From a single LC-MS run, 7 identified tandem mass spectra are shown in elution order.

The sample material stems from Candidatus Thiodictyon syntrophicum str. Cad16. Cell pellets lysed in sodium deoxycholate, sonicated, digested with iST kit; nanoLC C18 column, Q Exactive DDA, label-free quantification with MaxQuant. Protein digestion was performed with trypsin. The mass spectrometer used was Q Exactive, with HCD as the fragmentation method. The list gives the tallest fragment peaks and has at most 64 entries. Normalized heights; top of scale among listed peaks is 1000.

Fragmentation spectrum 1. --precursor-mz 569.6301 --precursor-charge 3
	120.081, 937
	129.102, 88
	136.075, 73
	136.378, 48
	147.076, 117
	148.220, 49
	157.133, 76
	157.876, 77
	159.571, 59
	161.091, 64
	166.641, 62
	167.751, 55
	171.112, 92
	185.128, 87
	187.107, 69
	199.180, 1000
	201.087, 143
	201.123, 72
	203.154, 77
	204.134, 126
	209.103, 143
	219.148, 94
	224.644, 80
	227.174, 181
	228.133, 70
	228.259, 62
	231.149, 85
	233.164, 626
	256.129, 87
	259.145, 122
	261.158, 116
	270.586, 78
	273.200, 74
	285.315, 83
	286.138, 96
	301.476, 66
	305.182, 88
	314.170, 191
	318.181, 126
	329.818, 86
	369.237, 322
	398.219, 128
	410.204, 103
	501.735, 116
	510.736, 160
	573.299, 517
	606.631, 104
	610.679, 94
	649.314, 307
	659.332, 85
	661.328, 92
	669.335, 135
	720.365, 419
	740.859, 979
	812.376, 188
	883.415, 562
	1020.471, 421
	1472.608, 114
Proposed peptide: LLAELFHAYGETGTGK
Confidence in the match: 90%
PTMs: none; Taxon: Candidatus Thiodictyon; Order not shown by the fragments: A3-F6, G10-G13, G15-K16
Ions assigned:
	120.081, 937 "F immonium"
	129.102, 88 "y_1-H2O"
	136.075, 73 "Y immonium"
	136.378, 48 "none"
	147.076, 117 "none"
	148.220, 49 "none"
	157.133, 76 "internal-LA-CO"
	157.876, 77 "none"
	159.571, 59 "none"
	161.091, 64 "none"
	166.641, 62 "none"
	167.751, 55 "none"
	171.112, 92 "none"
	185.128, 87 "internal-LA"
	187.107, 69 "y_2-NH3"
	199.180, 1000 "a_2"
	201.087, 143 "internal-AE"
	201.123, 72 "none"
	203.154, 77 "none"
	204.134, 126 "y_2"
	209.103, 143 "internal-HA"
	219.148, 94 "none"
	224.644, 80 "none"
	227.174, 181 "b_2"
	228.133, 70 "none"
	228.259, 62 "none"
	231.149, 85 "none"
	233.164, 626 "internal-LF-CO"
	256.129, 87 "none"
	259.145, 122 "none"
	261.158, 116 "internal-LF"
	270.586, 78 "none"
	273.200, 74 "none"
	285.315, 83 "none"
	286.138, 96 "none"
	301.476, 66 "none"
	305.182, 88 "y_3"
	314.170, 191 "internal-LAE"
	318.181, 126 "none"
	329.818, 86 "none"
	369.237, 322 "none"
	398.219, 128 "internal-LFH"
	410.204, 103 "none"
	501.735, 116 "y_10-H2O++"
	510.736, 160 "y_10++"
	573.299, 517 "none"
	606.631, 104 "none"
	610.679, 94 "none"
	649.314, 307 "y_7"
	659.332, 85 "none"
	661.328, 92 "none"
	669.335, 135 "none"
	720.365, 419 "none"
	740.859, 979 "y_14++"
	812.376, 188 "y_8"
	883.415, 562 "y_9"
	1020.471, 421 "y_10"
	1472.608, 114 "none"

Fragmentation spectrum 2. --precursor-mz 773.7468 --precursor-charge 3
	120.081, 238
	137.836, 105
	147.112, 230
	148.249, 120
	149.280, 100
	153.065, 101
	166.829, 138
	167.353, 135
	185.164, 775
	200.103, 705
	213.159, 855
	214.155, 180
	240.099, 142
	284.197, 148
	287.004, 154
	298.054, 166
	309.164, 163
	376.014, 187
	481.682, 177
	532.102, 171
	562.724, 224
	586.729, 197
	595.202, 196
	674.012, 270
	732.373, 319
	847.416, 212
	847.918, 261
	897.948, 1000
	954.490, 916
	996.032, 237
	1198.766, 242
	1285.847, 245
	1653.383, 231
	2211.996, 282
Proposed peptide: VLAQLTETGGVDDATRFDLAVK
Confidence in the match: 90%
PTMs: none; Taxon: Candidatus Thiodictyon; Order not shown by the fragments: V1-L2, E7-T8, G9-V21
Ions assigned:
	120.081, 238 "F immonium"
	137.836, 105 "none"
	147.112, 230 "y_1"
	148.249, 120 "none"
	149.280, 100 "none"
	153.065, 101 "none"
	166.829, 138 "none"
	167.353, 135 "none"
	185.164, 775 "a_2"
	200.103, 705 "internal-AQ"
	213.159, 855 "b_2"
	214.155, 180 "none"
	240.099, 142 "none"
	284.197, 148 "b_3"
	287.004, 154 "none"
	298.054, 166 "none"
	309.164, 163 "none"
	376.014, 187 "none"
	481.682, 177 "none"
	532.102, 171 "none"
	562.724, 224 "none"
	586.729, 197 "none"
	595.202, 196 "none"
	674.012, 270 "none"
	732.373, 319 "y_14++"
	847.416, 212 "y_16++"
	847.918, 261 "y_16++ isotope"
	897.948, 1000 "y_17++"
	954.490, 916 "y_18++"
	996.032, 237 "none"
	1198.766, 242 "none"
	1285.847, 245 "none"
	1653.383, 231 "none"
	2211.996, 282 "none"

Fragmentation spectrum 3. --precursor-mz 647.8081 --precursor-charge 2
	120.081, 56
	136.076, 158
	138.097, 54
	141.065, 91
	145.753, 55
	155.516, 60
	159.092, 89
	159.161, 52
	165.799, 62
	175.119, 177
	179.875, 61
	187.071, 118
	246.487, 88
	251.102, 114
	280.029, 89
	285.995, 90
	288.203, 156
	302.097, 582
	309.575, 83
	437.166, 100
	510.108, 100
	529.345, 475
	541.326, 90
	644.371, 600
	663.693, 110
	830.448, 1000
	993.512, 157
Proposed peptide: ADDYWDQLLR
Confidence in the match: 99%
PTMs: none; Taxon: Candidatus Thiodictyon; Order not shown by the fragments: A1-D2, Q7-L8
Ions assigned:
	120.081, 56 "none"
	136.076, 158 "Y immonium"
	138.097, 54 "none"
	141.065, 91 "none"
	145.753, 55 "none"
	155.516, 60 "none"
	159.092, 89 "W immonium"
	159.161, 52 "none"
	165.799, 62 "none"
	175.119, 177 "y_1"
	179.875, 61 "none"
	187.071, 118 "b_2"
	246.487, 88 "none"
	251.102, 114 "none"
	280.029, 89 "none"
	285.995, 90 "none"
	288.203, 156 "y_2"
	302.097, 582 "b_3"
	309.575, 83 "none"
	437.166, 100 "none"
	510.108, 100 "none"
	529.345, 475 "y_4"
	541.326, 90 "none"
	644.371, 600 "y_5"
	663.693, 110 "none"
	830.448, 1000 "y_6"
	993.512, 157 "y_7"

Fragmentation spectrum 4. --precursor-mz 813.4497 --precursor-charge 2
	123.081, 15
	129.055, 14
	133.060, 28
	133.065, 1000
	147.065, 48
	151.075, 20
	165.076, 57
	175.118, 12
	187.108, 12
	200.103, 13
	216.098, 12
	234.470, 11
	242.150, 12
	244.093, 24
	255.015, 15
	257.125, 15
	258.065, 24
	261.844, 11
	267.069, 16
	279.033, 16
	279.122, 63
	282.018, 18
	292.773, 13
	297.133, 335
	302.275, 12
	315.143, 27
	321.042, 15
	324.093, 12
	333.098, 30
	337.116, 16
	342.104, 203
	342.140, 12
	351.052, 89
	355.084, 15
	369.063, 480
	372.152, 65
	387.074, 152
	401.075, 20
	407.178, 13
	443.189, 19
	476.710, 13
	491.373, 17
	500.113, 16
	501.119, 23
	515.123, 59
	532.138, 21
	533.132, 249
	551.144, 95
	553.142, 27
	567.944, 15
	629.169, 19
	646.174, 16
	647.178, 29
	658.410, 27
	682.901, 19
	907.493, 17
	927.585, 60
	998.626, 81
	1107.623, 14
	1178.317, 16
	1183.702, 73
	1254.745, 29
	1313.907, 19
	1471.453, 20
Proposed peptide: NEQAGQALGVLVDALK
Confidence in the match: 90%
PTMs: none; Taxon: Candidatus Thiodictyon; Order not shown by the fragments: N1-E2, G5-Q6, L8-V10, L11-K16
Ions assigned:
	123.081, 15 "none"
	129.055, 14 "none"
	133.060, 28 "none"
	133.065, 1000 "none"
	147.065, 48 "none"
	151.075, 20 "none"
	165.076, 57 "none"
	175.118, 12 "none"
	187.108, 12 "none"
	200.103, 13 "none"
	216.098, 12 "a_2"
	234.470, 11 "none"
	242.150, 12 "none"
	244.093, 24 "b_2"
	255.015, 15 "none"
	257.125, 15 "none"
	258.065, 24 "none"
	261.844, 11 "none"
	267.069, 16 "none"
	279.033, 16 "none"
	279.122, 63 "none"
	282.018, 18 "none"
	292.773, 13 "none"
	297.133, 335 "none"
	302.275, 12 "none"
	315.143, 27 "none"
	321.042, 15 "none"
	324.093, 12 "none"
	333.098, 30 "none"
	337.116, 16 "none"
	342.104, 203 "none"
	342.140, 12 "none"
	351.052, 89 "none"
	355.084, 15 "none"
	369.063, 480 "none"
	372.152, 65 "b_3"
	387.074, 152 "none"
	401.075, 20 "none"
	407.178, 13 "none"
	443.189, 19 "b_4"
	476.710, 13 "none"
	491.373, 17 "none"
	500.113, 16 "none"
	501.119, 23 "none"
	515.123, 59 "none"
	532.138, 21 "none"
	533.132, 249 "none"
	551.144, 95 "none"
	553.142, 27 "none"
	567.944, 15 "none"
	629.169, 19 "none"
	646.174, 16 "none"
	647.178, 29 "none"
	658.410, 27 "y_6"
	682.901, 19 "y_14-H2O++"
	907.493, 17 "none"
	927.585, 60 "y_9"
	998.626, 81 "y_10"
	1107.623, 14 "none"
	1178.317, 16 "none"
	1183.702, 73 "y_12"
	1254.745, 29 "y_13"
	1313.907, 19 "none"
	1471.453, 20 "none"

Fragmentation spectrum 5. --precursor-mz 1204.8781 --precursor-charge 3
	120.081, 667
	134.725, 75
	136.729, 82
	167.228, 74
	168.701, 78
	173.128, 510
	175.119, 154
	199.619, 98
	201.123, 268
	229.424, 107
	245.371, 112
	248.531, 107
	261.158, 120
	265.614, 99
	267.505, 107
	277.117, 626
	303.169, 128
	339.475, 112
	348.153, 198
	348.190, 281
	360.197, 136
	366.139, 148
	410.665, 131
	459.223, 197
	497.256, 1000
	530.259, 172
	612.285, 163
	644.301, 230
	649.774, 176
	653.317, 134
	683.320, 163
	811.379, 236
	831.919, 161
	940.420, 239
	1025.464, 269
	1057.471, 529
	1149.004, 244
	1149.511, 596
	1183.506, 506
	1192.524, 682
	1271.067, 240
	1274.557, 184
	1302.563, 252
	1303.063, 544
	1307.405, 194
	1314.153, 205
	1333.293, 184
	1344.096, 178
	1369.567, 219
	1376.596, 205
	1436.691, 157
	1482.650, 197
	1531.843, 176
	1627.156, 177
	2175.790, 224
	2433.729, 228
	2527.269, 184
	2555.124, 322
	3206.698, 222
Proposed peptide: SLFEAGGSLFGYSPSPLGM[+15.9949]TDIADQDEQADHNAR
Confidence in the match: 90%
PTMs: oxidation on M19; Taxon: Candidatus Thiodictyon; Order not shown by the fragments: S1-L2, E4-F10, G11-Y12, P14-D21, Q25-D26, N32-A33
Ions assigned:
	120.081, 667 "F immonium"
	134.725, 75 "none"
	136.729, 82 "none"
	167.228, 74 "none"
	168.701, 78 "none"
	173.128, 510 "a_2"
	175.119, 154 "y_1"
	199.619, 98 "none"
	201.123, 268 "b_2"
	229.424, 107 "none"
	245.371, 112 "none"
	248.531, 107 "none"
	261.158, 120 "internal-LF"
	265.614, 99 "none"
	267.505, 107 "none"
	277.117, 626 "internal-FE"
	303.169, 128 "none"
	339.475, 112 "none"
	348.153, 198 "internal-FEA"
	348.190, 281 "b_3"
	360.197, 136 "y_3"
	366.139, 148 "none"
	410.665, 131 "none"
	459.223, 197 "b_4-H2O"
	497.256, 1000 "y_4"
	530.259, 172 "b_5-H2O"
	612.285, 163 "y_5"
	644.301, 230 "b_7-H2O"
	649.774, 176 "y_11++"
	653.317, 134 "none"
	683.320, 163 "y_6"
	811.379, 236 "y_7"
	831.919, 161 "none"
	940.420, 239 "y_8"
	1025.464, 269 "none"
	1057.471, 529 "none"
	1149.004, 244 "y_21++"
	1149.511, 596 "y_21++ isotope"
	1183.506, 506 "y_10"
	1192.524, 682 "y_22++"
	1271.067, 240 "none"
	1274.557, 184 "none"
	1302.563, 252 "y_24++"
	1303.063, 544 "y_24++ isotope"
	1307.405, 194 "none"
	1314.153, 205 "none"
	1333.293, 184 "none"
	1344.096, 178 "none"
	1369.567, 219 "y_12"
	1376.596, 205 "none"
	1436.691, 157 "none"
	1482.650, 197 "y_13"
	1531.843, 176 "none"
	1627.156, 177 "none"
	2175.790, 224 "none"
	2433.729, 228 "none"
	2527.269, 184 "none"
	2555.124, 322 "none"
	3206.698, 222 "none"

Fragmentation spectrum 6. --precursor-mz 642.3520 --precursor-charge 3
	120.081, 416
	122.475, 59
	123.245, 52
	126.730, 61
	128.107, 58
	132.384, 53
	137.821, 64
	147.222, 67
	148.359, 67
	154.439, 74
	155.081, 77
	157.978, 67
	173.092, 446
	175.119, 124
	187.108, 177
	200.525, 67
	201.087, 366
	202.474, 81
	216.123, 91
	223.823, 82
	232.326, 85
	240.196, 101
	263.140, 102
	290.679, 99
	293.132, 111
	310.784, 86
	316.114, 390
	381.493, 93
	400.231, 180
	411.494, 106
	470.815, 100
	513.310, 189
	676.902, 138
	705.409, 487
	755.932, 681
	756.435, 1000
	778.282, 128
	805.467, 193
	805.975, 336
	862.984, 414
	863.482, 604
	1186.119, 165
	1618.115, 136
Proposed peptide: AEDVTGVLDLLRPLEER
Confidence in the match: 99%
PTMs: none; Taxon: Candidatus Thiodictyon; Order not shown by the fragments: A1-E2, V7-D9, R12-E16
Ions assigned:
	120.081, 416 "none"
	122.475, 59 "none"
	123.245, 52 "none"
	126.730, 61 "none"
	128.107, 58 "none"
	132.384, 53 "none"
	137.821, 64 "none"
	147.222, 67 "none"
	148.359, 67 "none"
	154.439, 74 "none"
	155.081, 77 "none"
	157.978, 67 "none"
	173.092, 446 "a_2"
	175.119, 124 "y_1"
	187.108, 177 "none"
	200.525, 67 "none"
	201.087, 366 "b_2"
	202.474, 81 "none"
	216.123, 91 "none"
	223.823, 82 "none"
	232.326, 85 "none"
	240.196, 101 "none"
	263.140, 102 "none"
	290.679, 99 "none"
	293.132, 111 "none"
	310.784, 86 "none"
	316.114, 390 "b_3"
	381.493, 93 "none"
	400.231, 180 "y_6++"
	411.494, 106 "none"
	470.815, 100 "none"
	513.310, 189 "y_8++"
	676.902, 138 "y_11++"
	705.409, 487 "y_12++"
	755.932, 681 "y_13++"
	756.435, 1000 "y_13++ isotope"
	778.282, 128 "none"
	805.467, 193 "y_14++"
	805.975, 336 "y_14++ isotope"
	862.984, 414 "y_15++"
	863.482, 604 "y_15++ isotope"
	1186.119, 165 "none"
	1618.115, 136 "none"

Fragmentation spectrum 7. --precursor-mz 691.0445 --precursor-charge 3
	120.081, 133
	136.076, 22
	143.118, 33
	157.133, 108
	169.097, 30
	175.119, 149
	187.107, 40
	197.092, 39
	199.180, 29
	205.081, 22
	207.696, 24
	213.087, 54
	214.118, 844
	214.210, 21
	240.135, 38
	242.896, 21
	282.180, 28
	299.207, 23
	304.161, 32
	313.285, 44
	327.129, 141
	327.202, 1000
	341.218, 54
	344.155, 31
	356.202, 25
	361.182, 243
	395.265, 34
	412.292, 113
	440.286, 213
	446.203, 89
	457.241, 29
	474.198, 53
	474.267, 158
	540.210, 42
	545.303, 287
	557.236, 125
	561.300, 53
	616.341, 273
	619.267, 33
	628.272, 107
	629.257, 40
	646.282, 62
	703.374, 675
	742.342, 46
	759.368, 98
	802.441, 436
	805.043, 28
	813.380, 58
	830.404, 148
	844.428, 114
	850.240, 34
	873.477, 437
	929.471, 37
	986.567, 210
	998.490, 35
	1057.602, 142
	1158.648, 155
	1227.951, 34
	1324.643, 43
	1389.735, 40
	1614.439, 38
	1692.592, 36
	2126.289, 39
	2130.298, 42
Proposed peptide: VNLIPDNFTALAVSAALGER
Confidence in the match: 99%
PTMs: none; Taxon: Candidatus Thiodictyon; Order not shown by the fragments: V1-N2, P5-F8
Ions assigned:
	120.081, 133 "F immonium"
	136.076, 22 "none"
	143.118, 33 "none"
	157.133, 108 "none"
	169.097, 30 "internal-VS-H2O"
	175.119, 149 "y_1"
	187.107, 40 "internal-VS"
	197.092, 39 "b_2-NH3"
	199.180, 29 "none"
	205.081, 22 "none"
	207.696, 24 "none"
	213.087, 54 "internal-PD"
	214.118, 844 "b_2"
	214.210, 21 "none"
	240.135, 38 "none"
	242.896, 21 "none"
	282.180, 28 "none"
	299.207, 23 "a_3"
	304.161, 32 "y_2"
	313.285, 44 "none"
	327.129, 141 "internal-PDN"
	327.202, 1000 "b_3"
	341.218, 54 "internal-NLI"
	344.155, 31 "y_3-NH3"
	356.202, 25 "none"
	361.182, 243 "y_3"
	395.265, 34 "none"
	412.292, 113 "a_4"
	440.286, 213 "b_4"
	446.203, 89 "none"
	457.241, 29 "y_4-NH3"
	474.198, 53 "internal-PDNF"
	474.267, 158 "y_4"
	540.210, 42 "none"
	545.303, 287 "y_5"
	557.236, 125 "none"
	561.300, 53 "none"
	616.341, 273 "y_6"
	619.267, 33 "none"
	628.272, 107 "none"
	629.257, 40 "none"
	646.282, 62 "internal-PDNFTA"
	703.374, 675 "y_7"
	742.342, 46 "none"
	759.368, 98 "none"
	802.441, 436 "y_8"
	805.043, 28 "none"
	813.380, 58 "none"
	830.404, 148 "none"
	844.428, 114 "none"
	850.240, 34 "none"
	873.477, 437 "y_9"
	929.471, 37 "none"
	986.567, 210 "y_10"
	998.490, 35 "none"
	1057.602, 142 "y_11"
	1158.648, 155 "y_12"
	1227.951, 34 "none"
	1324.643, 43 "none"
	1389.735, 40 "none"
	1614.439, 38 "none"
	1692.592, 36 "none"
	2126.289, 39 "none"
	2130.298, 42 "none"